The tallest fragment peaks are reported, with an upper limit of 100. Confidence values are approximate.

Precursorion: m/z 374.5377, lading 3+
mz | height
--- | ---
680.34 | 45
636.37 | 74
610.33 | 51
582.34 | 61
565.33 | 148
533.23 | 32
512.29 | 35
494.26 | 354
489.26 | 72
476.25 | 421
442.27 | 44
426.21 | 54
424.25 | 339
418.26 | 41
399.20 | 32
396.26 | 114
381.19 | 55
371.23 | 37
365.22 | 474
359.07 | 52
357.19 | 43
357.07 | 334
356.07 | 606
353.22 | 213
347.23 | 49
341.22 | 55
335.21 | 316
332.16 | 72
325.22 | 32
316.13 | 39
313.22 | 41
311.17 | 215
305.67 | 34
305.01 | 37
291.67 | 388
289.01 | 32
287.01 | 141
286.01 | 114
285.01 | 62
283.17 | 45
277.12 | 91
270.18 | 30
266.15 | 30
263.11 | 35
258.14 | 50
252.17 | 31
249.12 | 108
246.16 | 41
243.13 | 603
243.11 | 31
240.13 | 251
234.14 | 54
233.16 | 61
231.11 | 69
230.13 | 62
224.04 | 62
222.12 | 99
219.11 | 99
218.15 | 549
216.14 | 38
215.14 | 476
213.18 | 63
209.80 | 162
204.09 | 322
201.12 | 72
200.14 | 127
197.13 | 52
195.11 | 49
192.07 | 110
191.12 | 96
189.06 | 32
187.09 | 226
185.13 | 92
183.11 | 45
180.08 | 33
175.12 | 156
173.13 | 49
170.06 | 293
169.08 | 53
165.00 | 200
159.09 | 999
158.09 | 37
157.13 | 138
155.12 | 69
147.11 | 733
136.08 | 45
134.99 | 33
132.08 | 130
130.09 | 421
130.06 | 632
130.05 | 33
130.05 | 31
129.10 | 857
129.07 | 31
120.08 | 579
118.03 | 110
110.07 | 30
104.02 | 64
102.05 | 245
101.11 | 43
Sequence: EKLAWEFAK (prob. 99%)
Modified residues: none
Monoisotopic mass: 1120.5917 Da
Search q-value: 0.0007
Precursor neutral mass: 1120.591 Da
Fragment annotation:
m/z 159.09: imm(W)
m/z 129.10: y1-H2O
m/z 147.11: y1
m/z 120.08: imm(F)
m/z 218.15: y2
m/z 365.22: y3
m/z 476.25: y4-H2O
m/z 130.09: y1-NH3
m/z 494.26: y4
m/z 424.25: b4-H2O
m/z 240.13: b2-H2O
m/z 102.05: a1
m/z 353.22: b3-H2O
m/z 200.14: y2-H2O
m/z 332.16: y5-NH3++
m/z 201.12: y2-NH3
m/z 610.33: b5-H2O
m/z 258.14: b2
m/z 183.11: y3++
m/z 680.34: y5
m/z 442.27: b4
m/z 101.11: imm(K)
m/z 313.22: int KLA
m/z 371.23: b3
m/z 305.67: b5-H2O++
Probable second peptide in the scan: LAFALSK [z=2] - b2 185.13, y2 234.14, y3 347.23, y4 418.26, y5 565.33, y6 636.37

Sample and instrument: The proteins were cleaved with trypsin. MS used: Q Exactive HF.